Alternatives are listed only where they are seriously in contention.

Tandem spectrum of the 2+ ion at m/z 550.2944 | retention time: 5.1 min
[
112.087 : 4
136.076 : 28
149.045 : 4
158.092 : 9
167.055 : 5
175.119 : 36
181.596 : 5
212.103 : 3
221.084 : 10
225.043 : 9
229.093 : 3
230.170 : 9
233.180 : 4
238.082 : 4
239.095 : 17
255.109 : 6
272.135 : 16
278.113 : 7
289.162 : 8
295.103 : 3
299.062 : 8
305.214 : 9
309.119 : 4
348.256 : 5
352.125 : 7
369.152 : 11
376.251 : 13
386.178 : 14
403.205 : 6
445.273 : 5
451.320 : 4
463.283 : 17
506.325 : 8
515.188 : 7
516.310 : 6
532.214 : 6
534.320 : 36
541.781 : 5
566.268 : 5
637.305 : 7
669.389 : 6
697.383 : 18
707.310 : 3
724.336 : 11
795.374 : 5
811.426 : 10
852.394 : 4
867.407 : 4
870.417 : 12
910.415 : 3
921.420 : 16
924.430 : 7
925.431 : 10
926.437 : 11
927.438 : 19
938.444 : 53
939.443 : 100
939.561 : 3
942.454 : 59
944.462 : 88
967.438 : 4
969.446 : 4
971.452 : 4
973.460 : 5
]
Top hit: [TMTpro]-ASAYNNR
Posterior probability: 99%
Not ruled out: none
Formula: C40[13C]7H75N13[15N]2O15 | Calculated monoisotopic mass: 1098.5743 Da | Precursor mass error: -0.0 ppm | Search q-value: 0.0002 | Source protein: Tetratricopeptide repeat protein 36 (Ttc36, Q8VBW8) | Residues: 82-88 | Observed mass: 1098.574 Da
Peak annotations: 175.12: y1, 289.16: y2, 403.21: y3, 566.27: y4, 637.31: y5, 724.34: y6, 376.25: b1, 463.28: b2, 534.32: b3, 697.38: b4, 811.43: b5, 158.09: y1-NH3, 272.14: y2-NH3, 386.18: y3-NH3, 707.31: y6-NH3, 445.27: b2-H2O, 516.31: b3-H2O, 348.26: a1, 506.33: a3, 669.39: a4, 541.78: p-NH3++, 112.09: immonium R-NH3, 136.08: immonium Y, 305.21: whole tag

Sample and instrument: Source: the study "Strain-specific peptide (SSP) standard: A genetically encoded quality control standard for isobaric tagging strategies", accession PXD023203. Material from Mus musculus was analysed. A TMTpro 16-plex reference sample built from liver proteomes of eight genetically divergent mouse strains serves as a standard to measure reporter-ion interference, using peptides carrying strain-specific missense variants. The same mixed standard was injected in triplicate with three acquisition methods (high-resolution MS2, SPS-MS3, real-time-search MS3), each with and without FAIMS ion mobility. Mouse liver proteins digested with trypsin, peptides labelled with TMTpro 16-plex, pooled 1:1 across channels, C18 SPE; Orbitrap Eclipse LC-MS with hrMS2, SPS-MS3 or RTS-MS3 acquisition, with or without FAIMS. Sample details: material: liver; mixed channels: liver from 8 mouse strains (129S1/SvImJ, A/J, C57BL/6J, CAST/EiJ, NOD/ShiLtJ, NZO/HlLtJ, PWK/PhJ, WSB/EiJ). The digestion used trypsin. How were the spectra acquired? On Orbitrap Eclipse, using HCD.